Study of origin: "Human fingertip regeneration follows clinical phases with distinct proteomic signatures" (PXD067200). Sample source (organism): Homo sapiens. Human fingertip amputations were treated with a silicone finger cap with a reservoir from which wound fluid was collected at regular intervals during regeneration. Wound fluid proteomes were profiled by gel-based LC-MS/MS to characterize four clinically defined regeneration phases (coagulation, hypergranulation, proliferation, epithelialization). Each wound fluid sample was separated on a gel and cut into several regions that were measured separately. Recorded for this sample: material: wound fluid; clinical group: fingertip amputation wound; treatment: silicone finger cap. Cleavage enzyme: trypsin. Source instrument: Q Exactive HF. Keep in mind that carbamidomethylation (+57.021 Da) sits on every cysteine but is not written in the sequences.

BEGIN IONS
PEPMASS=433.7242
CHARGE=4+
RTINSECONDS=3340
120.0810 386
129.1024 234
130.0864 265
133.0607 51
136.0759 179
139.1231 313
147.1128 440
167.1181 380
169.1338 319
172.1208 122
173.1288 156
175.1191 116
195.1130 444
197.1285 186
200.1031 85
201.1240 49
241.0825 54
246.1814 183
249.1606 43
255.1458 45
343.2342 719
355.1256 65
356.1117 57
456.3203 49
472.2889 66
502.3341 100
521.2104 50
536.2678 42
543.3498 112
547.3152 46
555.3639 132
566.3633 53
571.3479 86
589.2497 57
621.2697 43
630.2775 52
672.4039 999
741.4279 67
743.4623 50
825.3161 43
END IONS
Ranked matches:
1. QEDM(+15.99)KGHFSISIPVK, 90%
Modifications: oxidation on M4
Theoretical neutral mass: 1730.8662 Da
Error: +0.9 ppm
Matched intensity: 41%
Protein match: Alpha-2-macroglobulin (A2M, P01023)
Precursor neutral mass: 1730.868 Da
Peak annotations: y1 = 147.1128 | y2 = 246.1814 | y3 = 343.2342 | y3²⁺ = 172.1208 | y4 = 456.3203 | y5 = 543.3498 | y7 = 743.4623 | y1-H2O = 129.1024 | y1-NH3 = 130.0864 | b2-NH3 = 241.0825 | b3-H2O = 355.1256 | b3-NH3 = 356.1117 | b7-NH3 = 825.3161 | b11-NH3²⁺ = 630.2775 | imm. F = 120.0810